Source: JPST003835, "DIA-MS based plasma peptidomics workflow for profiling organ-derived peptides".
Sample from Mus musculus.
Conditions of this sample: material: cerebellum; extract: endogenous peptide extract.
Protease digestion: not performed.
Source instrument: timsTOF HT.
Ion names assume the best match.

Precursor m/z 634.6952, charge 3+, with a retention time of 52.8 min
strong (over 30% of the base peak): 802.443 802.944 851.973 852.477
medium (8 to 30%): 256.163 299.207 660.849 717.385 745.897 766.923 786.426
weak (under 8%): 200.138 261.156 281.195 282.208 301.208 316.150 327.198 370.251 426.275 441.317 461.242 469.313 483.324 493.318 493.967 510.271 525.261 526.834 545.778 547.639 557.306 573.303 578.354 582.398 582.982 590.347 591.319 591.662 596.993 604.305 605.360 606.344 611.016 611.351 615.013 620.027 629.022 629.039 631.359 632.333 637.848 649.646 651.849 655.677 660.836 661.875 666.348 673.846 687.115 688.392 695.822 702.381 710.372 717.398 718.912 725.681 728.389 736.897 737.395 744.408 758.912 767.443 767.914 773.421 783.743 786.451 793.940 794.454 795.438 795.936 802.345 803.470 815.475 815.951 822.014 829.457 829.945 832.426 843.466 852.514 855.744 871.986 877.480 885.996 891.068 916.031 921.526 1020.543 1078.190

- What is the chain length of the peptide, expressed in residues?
  Residues: 16.

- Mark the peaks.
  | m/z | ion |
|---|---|
| 1020.543 | y8 |
| 660.849 | y10++ +WN |
| 710.372 | y11++ +V |
| 766.923 | y12++ +L |
| 851.973 | y14++ +GL |
| 916.031 | y15++ +K |
| 611.016 | y15+++ |
| 200.138 | b2 +AK |
| 370.251 | b4 +GL |
| 483.324 | b5 +L |
| 582.398 | b6 +V |
| 829.457 | b14++ |
| 885.996 | b15++ +L |
| 651.849 | y10-H2O++ |
| 843.466 | y14-NH3++ |
| 877.480 | b15-NH3++ |
| 629.022 | precursor-NH3+++ |
| 299.207 | internal KGL |
| 611.351 | y15+++ iso1 |
| 852.477 | y14++ iso1 |

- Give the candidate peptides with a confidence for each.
  AKGLLVWNRTQGFWLI, good